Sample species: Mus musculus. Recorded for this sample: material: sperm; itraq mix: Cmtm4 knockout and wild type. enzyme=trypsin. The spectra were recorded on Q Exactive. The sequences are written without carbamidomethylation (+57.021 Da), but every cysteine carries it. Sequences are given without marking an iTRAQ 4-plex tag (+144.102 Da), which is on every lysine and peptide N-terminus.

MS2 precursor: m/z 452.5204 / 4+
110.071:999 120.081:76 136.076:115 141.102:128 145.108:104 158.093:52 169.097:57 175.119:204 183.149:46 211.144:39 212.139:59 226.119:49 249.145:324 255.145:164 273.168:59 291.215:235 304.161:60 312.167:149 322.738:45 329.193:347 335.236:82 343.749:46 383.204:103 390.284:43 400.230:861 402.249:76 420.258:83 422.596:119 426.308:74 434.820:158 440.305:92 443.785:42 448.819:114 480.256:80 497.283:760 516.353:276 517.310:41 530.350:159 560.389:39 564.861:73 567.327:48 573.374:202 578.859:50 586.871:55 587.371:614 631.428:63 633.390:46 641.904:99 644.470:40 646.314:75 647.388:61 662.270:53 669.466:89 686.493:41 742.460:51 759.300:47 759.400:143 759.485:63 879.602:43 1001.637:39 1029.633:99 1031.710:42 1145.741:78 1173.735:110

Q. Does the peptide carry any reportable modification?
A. No.

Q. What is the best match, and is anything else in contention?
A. KLRPLYNHPAGPR (99%)

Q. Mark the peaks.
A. imm H (110.07), imm Y (136.08), int PA-CO (141.10), cleaved tag (145.11), y1-NH3 (158.09), int PA (169.10), y1 (175.12), int PL-CO (183.15), int PL (211.14), int PAG (226.12), y5++ (249.15), y2-NH3 (255.15), y3-NH3 (312.17), y3 (329.19), b3-NH3++ (335.24), b3++ (343.75), y4-NH3 (383.20), y4 (400.23), b5-NH3++ (440.31), b5++ (448.82), y5-NH3 (480.26), y5 (497.28), b6++ (530.35), b7-NH3++ (578.86), b7++ (587.37), b8-NH3++ (647.39), b3-NH3 (669.47), b3 (686.49), b5-NH3 (879.60), a7 (1145.74), b7 (1173.74)

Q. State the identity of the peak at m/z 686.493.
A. The peak at m/z 686.493 is b3: the first 3 residues (KLR), charge 1+.

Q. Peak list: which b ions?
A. b3, b5, b6 and b7.